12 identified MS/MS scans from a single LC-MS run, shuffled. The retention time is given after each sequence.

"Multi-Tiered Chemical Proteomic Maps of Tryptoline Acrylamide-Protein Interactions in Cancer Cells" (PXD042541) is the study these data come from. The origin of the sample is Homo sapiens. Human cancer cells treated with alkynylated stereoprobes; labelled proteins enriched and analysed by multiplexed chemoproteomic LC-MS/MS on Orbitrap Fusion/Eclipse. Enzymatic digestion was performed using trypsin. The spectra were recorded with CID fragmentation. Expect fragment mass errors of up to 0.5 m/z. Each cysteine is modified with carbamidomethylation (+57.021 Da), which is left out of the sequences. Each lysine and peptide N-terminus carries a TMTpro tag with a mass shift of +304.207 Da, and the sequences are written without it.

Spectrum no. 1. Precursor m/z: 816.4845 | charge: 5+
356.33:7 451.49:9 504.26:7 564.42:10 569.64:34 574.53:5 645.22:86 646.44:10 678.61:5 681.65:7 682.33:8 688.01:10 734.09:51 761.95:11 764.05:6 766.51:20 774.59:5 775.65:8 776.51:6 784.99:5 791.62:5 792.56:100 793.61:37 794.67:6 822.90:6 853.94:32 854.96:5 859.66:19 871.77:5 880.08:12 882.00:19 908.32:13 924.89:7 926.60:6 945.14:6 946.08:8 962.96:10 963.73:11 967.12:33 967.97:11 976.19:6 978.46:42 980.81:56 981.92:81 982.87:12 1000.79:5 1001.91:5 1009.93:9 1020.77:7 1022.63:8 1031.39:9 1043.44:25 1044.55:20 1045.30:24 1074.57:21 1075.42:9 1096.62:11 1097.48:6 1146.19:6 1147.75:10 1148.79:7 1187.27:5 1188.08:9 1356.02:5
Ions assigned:
| m/z | ion |
|---|---|
| 451.49 | y1 |
| 645.22 | y3 |
| 853.94 | y7 2+ |
| 967.12 | y9 2+ |
| 1031.39 | y10 2+ |
| 764.05 | y12 3+ |
| 908.32 | y13 3+ |
| 1096.62 | y18 3+ |
| 564.42 | b3 |
| 792.56 | b5 |
| 1147.75 | b8 |
| 945.14 | b12 2+ |
| 1009.93 | b13 2+ |
| 1074.57 | b14 2+ |
| 1187.27 | b16 2+ |
| 774.59 | b5-H2O |
| 793.61 | b5 isotope |
| 1148.79 | b8 isotope |
Proposed peptide: GSDLDPEEPIKVEEPEPVKKPPK [secure]
RT: 60.9 min

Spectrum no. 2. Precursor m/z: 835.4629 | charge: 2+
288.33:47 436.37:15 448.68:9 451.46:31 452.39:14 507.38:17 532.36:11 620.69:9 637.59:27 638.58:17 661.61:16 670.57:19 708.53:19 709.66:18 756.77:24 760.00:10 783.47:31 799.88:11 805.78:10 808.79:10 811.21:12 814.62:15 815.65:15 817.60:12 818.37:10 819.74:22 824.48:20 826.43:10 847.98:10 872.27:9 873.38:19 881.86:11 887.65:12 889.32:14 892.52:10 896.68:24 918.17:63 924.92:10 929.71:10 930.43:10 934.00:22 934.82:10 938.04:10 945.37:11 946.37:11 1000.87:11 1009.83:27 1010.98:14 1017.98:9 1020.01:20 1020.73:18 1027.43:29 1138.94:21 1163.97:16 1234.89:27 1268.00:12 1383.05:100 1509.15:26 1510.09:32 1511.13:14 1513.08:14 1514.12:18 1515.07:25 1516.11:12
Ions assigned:
| m/z | ion |
|---|---|
| 288.33 | y2 |
| 532.36 | y4 |
| 661.61 | y5 |
| 887.65 | y7 |
| 1000.87 | y8 |
| 1163.97 | y9 |
| 1234.89 | y10 |
| 436.37 | b1 |
| 507.38 | b2 |
| 670.57 | b3 |
| 783.47 | b4 |
| 896.68 | b5 |
| 1009.83 | b6 |
| 1138.94 | b7 |
| 1268.00 | b8 |
| 1383.05 | b9 |
| 1010.98 | b6 isotope |
Proposed peptide: MAYLLIEEDIR [secure]
RT: 123.4 min

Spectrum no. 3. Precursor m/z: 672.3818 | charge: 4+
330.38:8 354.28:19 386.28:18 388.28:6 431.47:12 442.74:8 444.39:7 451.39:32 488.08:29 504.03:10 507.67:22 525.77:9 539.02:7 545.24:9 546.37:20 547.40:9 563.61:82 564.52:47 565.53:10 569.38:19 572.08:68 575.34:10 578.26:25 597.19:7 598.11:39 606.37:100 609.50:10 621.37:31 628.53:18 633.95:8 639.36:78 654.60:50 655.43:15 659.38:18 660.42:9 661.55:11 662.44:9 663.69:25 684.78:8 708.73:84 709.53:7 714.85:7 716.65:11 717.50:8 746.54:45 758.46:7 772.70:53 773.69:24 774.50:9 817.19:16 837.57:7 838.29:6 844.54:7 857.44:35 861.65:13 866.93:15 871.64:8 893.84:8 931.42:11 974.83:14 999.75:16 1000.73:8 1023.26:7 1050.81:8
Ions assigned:
| m/z | ion |
|---|---|
| 546.37 | y4 |
| 659.38 | y5 |
| 330.38 | y5 2+ |
| 772.70 | y6 |
| 871.64 | y7 |
| 999.75 | y8 |
| 716.65 | y9 2+ |
| 837.57 | y11 2+ |
| 1023.26 | y14 2+ |
| 386.28 | b4 2+ |
| 442.74 | b5 2+ |
| 507.67 | b6 2+ |
| 572.08 | b7 2+ |
| 628.53 | b8 2+ |
| 844.54 | b9 2+ |
| 563.61 | b9 3+ |
| 606.37 | b10 3+ |
| 639.36 | b11 3+ or y13 3+ |
| 547.40 | y4 isotope |
| 660.42 | y5 isotope |
| 773.69 | y6 isotope |
| 1000.73 | y8 isotope |
Proposed peptide: EHAELEELKQVLLQNER [secure]
RT: 97.9 min

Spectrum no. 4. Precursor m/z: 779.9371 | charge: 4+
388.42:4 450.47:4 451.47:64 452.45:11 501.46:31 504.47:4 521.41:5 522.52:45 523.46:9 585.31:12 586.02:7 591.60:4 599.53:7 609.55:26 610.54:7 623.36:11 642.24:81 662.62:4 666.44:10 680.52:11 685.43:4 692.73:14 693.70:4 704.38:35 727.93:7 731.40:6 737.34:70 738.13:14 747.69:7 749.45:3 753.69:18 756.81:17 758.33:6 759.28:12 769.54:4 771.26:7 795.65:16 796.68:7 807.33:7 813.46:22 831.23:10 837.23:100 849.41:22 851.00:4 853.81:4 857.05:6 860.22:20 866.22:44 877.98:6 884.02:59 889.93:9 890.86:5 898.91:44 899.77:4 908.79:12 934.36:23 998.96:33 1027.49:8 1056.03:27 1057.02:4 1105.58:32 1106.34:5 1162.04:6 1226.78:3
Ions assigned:
| m/z | ion |
|---|---|
| 451.47 | y1 |
| 522.52 | y2 |
| 609.55 | y3 |
| 680.52 | y4 |
| 795.65 | y5 |
| 908.79 | y6 |
| 501.46 | b7 2+ |
| 642.24 | b10 2+ |
| 692.73 | b11 2+ |
| 756.81 | b12 2+ |
| 849.41 | b14 2+ |
| 898.91 | b15 2+ |
| 934.36 | b16 2+ |
| 998.96 | b17 2+ |
| 1027.49 | b18 2+ |
| 1056.03 | b19 2+ |
| 1105.58 | b20 2+ |
| 591.60 | y3-H2O |
| 662.62 | y4-H2O |
| 452.45 | y1 isotope |
| 523.46 | y2 isotope |
| 610.54 | y3 isotope |
| 796.68 | y5 isotope |
Proposed peptide: SPRPTSAPAITQGQVAEGGVLDASAK [secure]
RT: 54.2 min

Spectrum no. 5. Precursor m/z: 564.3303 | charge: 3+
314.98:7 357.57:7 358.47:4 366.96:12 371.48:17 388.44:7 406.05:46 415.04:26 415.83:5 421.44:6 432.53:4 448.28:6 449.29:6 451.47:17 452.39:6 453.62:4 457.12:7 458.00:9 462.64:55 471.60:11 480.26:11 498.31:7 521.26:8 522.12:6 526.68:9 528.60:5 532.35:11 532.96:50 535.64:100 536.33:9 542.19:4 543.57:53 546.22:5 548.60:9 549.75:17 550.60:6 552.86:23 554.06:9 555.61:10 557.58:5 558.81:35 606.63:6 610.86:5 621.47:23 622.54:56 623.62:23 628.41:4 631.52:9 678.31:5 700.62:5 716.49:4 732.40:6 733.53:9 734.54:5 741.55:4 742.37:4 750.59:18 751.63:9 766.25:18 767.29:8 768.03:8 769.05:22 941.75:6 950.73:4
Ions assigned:
| m/z | ion |
|---|---|
| 451.47 | y1 |
| 622.54 | y3 |
| 750.59 | y4 |
| 432.53 | y5 2+ |
| 950.73 | y6 |
| 532.35 | y7 2+ |
| 628.41 | b3 |
| 741.55 | b4 |
| 371.48 | b4 2+ |
| 415.04 | b5 2+ |
| 941.75 | b6 |
| 471.60 | b6 2+ |
| 535.64 | b7 2+ |
| 733.53 | y4-NH3 |
| 406.05 | b5-H2O 2+ |
| 462.64 | b6-H2O 2+ |
| 543.57 | a2 |
| 558.81 | precursor-H2O 3+ |
| 452.39 | y1 isotope |
| 623.62 | y3 isotope |
| 734.54 | y4-NH3 isotope |
| 751.63 | y4 isotope |
Proposed peptide: EHGLSIQGNK [secure]
RT: 18.5 min

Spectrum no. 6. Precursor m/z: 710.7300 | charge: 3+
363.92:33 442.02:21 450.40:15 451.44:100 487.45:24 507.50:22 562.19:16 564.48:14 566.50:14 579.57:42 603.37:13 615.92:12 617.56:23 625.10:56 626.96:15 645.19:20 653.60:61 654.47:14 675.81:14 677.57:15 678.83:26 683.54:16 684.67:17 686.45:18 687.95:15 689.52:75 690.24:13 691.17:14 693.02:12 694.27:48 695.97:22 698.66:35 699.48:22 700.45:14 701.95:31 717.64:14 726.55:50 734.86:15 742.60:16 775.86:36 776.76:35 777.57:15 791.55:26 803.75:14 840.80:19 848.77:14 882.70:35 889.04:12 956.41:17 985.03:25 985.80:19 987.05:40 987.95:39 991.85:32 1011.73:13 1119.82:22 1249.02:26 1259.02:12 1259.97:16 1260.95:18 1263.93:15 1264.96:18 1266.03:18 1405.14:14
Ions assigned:
| m/z | ion |
|---|---|
| 451.44 | y1 |
| 579.57 | y2 |
| 726.55 | y3 |
| 363.92 | y3 2+ |
| 882.70 | y5 |
| 442.02 | y5 2+ |
| 1011.73 | y6 |
| 626.96 | y8 2+ |
| 617.56 | b3 |
| 791.55 | b5 |
| 991.85 | b7 |
| 1119.82 | b8 |
| 625.10 | b9 2+ |
| 653.60 | b10 2+ |
| 840.80 | b13 2+ |
| 694.27 | b11-H2O 2+ |
| 487.45 | b2-NH3 or b7-H2O 2+ |
Proposed peptide: AQLSSSLQEGVM(+15.99)QK [secure]
RT: 47.5 min

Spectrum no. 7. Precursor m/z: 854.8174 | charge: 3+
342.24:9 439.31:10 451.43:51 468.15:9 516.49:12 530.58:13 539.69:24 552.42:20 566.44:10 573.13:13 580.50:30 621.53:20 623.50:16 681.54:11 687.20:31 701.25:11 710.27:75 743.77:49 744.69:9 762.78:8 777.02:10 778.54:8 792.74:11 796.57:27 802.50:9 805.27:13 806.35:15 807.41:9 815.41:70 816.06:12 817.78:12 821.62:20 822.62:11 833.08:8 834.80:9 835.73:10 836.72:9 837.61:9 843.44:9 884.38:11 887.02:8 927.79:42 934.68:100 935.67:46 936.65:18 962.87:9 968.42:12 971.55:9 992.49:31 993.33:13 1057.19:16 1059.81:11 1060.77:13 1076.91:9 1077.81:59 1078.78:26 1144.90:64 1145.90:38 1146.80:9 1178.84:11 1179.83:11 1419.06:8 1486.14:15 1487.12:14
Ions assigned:
| m/z | ion |
|---|---|
| 451.43 | y1 |
| 580.50 | y2 |
| 681.54 | y3 |
| 796.57 | y4 |
| 1077.81 | y7 |
| 539.69 | y7 2+ |
| 1419.06 | y10 |
| 710.27 | y10 2+ |
| 815.41 | y12 2+ |
| 821.62 | b5 |
| 934.68 | b6 |
| 1144.90 | b8 |
| 621.53 | b9 2+ |
| 687.20 | b10 2+ |
| 743.77 | b11 2+ |
| 884.38 | b14 2+ |
| 992.49 | b16 2+ |
| 778.54 | y4-H2O |
| 1060.77 | y7-NH3 |
| 701.25 | y10-H2O 2+ |
| 822.62 | b5 isotope |
| 935.67 | b6 isotope |
| 1078.78 | y7 isotope |
| 1145.90 | b8 isotope |
Proposed peptide: QSATEIPLPMLPLADTEK [secure]
RT: 138.6 min

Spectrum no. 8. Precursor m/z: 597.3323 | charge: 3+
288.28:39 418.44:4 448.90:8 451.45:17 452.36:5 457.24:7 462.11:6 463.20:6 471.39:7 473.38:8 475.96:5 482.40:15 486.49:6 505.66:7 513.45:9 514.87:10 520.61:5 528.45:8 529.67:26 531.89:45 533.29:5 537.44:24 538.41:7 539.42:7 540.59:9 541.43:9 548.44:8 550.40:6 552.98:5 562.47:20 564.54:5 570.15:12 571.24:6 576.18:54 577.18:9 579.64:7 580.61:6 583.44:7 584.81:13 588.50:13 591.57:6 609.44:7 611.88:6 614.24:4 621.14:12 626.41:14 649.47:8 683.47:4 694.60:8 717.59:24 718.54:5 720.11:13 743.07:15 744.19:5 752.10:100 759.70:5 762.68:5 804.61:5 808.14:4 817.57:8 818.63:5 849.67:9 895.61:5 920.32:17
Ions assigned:
| m/z | ion |
|---|---|
| 288.28 | y2 |
| 550.40 | y4 |
| 649.47 | y5 |
| 849.67 | y7 |
| 537.44 | y9 2+ |
| 418.44 | b1 |
| 717.59 | b4 |
| 804.61 | b5 |
| 471.39 | b6 2+ |
| 514.87 | b7 2+ |
| 621.14 | b9 2+ |
| 694.60 | b10 2+ |
| 752.10 | b11 2+ |
| 513.45 | b2-H2O |
| 562.47 | b8-H2O 2+ |
| 743.07 | b11-H2O 2+ |
| 718.54 | b4 isotope |
Proposed peptide: LLADSHSLVM(+15.99)DLR [secure]
RT: 70.6 min

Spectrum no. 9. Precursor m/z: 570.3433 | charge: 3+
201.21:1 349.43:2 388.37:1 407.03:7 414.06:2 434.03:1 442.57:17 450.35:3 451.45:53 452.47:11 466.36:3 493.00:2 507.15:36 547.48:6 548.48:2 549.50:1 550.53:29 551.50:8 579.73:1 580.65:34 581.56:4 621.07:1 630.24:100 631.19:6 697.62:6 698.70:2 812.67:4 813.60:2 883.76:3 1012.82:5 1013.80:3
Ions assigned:
| m/z | ion |
|---|---|
| 451.45 | y1 |
| 550.53 | y2 |
| 697.62 | y3 |
| 349.43 | y3 2+ |
| 547.48 | b2 |
| 812.67 | b5 |
| 407.03 | b5 2+ |
| 883.76 | b6 |
| 442.57 | b6 2+ |
| 1012.82 | b7 |
| 507.15 | b7 2+ |
| 580.65 | b8 2+ |
| 630.24 | b9 2+ |
| 452.47 | y1 isotope |
| 548.48 | b2 isotope |
| 551.50 | y2 isotope |
| 698.70 | y3 isotope |
| 813.60 | b5 isotope |
| 1013.80 | b7 isotope |
Proposed peptide: ELPPAAEFVK [secure]
RT: 83.3 min

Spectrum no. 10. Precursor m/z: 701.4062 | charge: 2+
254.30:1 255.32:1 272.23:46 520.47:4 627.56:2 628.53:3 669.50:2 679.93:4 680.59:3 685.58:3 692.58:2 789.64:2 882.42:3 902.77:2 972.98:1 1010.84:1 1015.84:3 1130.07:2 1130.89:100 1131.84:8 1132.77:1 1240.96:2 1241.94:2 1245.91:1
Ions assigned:
| m/z | ion |
|---|---|
| 272.23 | y2 |
| 520.47 | b3 |
| 789.64 | b6 |
| 902.77 | b7 |
| 1015.84 | b8 |
| 1130.89 | b9 |
| 1131.84 | b9 isotope |
Proposed peptide: SGAPTALLDPR [secure]
RT: 45.4 min

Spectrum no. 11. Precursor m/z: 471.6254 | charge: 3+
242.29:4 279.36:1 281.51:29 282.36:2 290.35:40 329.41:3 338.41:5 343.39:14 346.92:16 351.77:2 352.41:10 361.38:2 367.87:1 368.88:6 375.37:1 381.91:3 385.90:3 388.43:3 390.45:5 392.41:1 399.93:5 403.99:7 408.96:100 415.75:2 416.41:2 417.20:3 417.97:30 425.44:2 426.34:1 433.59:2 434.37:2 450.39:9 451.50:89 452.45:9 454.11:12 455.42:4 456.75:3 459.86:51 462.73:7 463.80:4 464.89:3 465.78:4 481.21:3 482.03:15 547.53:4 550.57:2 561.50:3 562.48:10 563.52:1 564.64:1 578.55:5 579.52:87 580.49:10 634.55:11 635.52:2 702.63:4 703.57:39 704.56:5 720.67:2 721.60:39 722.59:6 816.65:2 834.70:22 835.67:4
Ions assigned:
| m/z | ion |
|---|---|
| 451.50 | y1 |
| 579.52 | y2 |
| 290.35 | y2 2+ |
| 346.92 | y3 2+ |
| 390.45 | y4 2+ |
| 434.37 | b1 |
| 547.53 | b2 |
| 634.55 | b3 |
| 721.60 | b4 |
| 834.70 | b5 |
| 417.97 | b5 2+ |
| 482.03 | b6 2+ |
| 561.50 | y2-H2O |
| 562.48 | y2-NH3 |
| 703.57 | b4-H2O |
| 352.41 | b4-H2O 2+ |
| 408.96 | b5-H2O 2+ |
| 452.45 | y1 isotope |
| 563.52 | y2-NH3 isotope |
| 580.49 | y2 isotope |
| 635.52 | b3 isotope |
| 704.56 | b4-H2O isotope |
| 722.59 | b4 isotope |
| 835.67 | b5 isotope |
Proposed peptide: ELSSLQK [secure]
RT: 37.5 min

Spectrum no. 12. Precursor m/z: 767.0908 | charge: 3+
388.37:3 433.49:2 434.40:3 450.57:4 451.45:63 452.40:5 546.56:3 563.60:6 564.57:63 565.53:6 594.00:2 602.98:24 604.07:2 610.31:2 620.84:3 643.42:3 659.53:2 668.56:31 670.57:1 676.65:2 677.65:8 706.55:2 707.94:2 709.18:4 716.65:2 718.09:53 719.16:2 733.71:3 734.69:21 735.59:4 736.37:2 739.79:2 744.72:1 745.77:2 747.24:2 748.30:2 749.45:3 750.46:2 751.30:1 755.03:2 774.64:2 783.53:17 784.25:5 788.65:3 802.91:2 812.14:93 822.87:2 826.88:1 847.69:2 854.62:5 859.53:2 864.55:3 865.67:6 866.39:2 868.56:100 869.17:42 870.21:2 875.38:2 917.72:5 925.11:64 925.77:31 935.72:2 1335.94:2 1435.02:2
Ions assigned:
| m/z | ion |
|---|---|
| 451.45 | y1 |
| 564.57 | y2 |
| 677.65 | y3 |
| 734.69 | y4 |
| 865.67 | y5 |
| 788.65 | b5 |
| 917.72 | b6 |
| 602.98 | b9 2+ |
| 668.56 | b10 2+ |
| 718.09 | b11 2+ |
| 783.53 | b12 2+ |
| 812.14 | b13 2+ |
| 868.56 | b14 2+ |
| 925.11 | b15 2+ |
| 546.56 | y2-H2O |
| 594.00 | b9-H2O 2+ |
| 709.18 | b11-H2O 2+ |
| 774.64 | b12-H2O 2+ |
| 859.53 | b14-H2O 2+ |
| 452.40 | y1 isotope |
| 565.53 | y2 isotope |
| 735.59 | y4 isotope |
Proposed peptide: ESGPLESEAMVMGILK [secure]
RT: 133.2 min